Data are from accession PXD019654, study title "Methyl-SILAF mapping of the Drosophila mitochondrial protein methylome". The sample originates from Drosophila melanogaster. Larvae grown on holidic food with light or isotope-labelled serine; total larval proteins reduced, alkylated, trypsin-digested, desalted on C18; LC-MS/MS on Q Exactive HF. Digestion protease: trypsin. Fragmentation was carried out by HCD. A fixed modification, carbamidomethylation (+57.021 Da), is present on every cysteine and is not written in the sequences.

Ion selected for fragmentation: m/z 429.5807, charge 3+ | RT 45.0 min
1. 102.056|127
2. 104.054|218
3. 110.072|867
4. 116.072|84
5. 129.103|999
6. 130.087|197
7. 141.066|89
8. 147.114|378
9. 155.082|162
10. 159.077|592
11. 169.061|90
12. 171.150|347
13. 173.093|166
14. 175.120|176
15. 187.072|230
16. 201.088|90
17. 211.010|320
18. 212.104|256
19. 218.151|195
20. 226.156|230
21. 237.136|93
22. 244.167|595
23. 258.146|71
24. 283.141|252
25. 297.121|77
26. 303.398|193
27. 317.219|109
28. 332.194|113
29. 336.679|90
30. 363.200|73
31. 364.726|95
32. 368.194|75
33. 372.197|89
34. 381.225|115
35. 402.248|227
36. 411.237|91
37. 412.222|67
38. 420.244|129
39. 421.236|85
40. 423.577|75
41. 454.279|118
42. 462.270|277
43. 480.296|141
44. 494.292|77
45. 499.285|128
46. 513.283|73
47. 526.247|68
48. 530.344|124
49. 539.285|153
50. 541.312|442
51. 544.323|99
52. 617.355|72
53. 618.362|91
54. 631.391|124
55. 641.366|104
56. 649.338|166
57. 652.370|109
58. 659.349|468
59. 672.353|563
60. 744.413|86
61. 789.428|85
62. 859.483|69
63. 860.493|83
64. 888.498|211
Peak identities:
- 102.056: a1+
- 110.072: H immonium
- 129.103: y1-H2O+
- 130.087: y1-NH3+
- 147.114: y1+
- 173.093: a2+
- 201.088: b2+
- 226.156: y2-H2O+
- 244.167: y2+
- 381.225: y3+
- 421.236: y7-H2O++
- 423.577: precursor-H2O+++
- 480.296: y4+
- 494.292: y8++
- 513.283: b9-H2O++
- 539.285: b5-H2O+
- 617.355: y5+
- 652.370: b6-H2O+
- 789.428: b7-H2O+
- 859.483: y7+
- 888.498: b8-H2O+
Call: EAVKEIHVHPK
Est. probability: 99%
Formula: C58H95N17O16
Theoretical neutral mass: 1285.7143 Da
Intensity explained: 39%
Backbone bonds with an ion: 8 of 10
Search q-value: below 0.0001
Residues whose order the peaks leave open: E1-A2, E5-I6
Looks chimeric with: DAMSHGLK/2 at m/z 429.71, with b2+ 187.072, y3+ 317.219, y4+ 454.279, y5+ 541.312, y6+ 672.353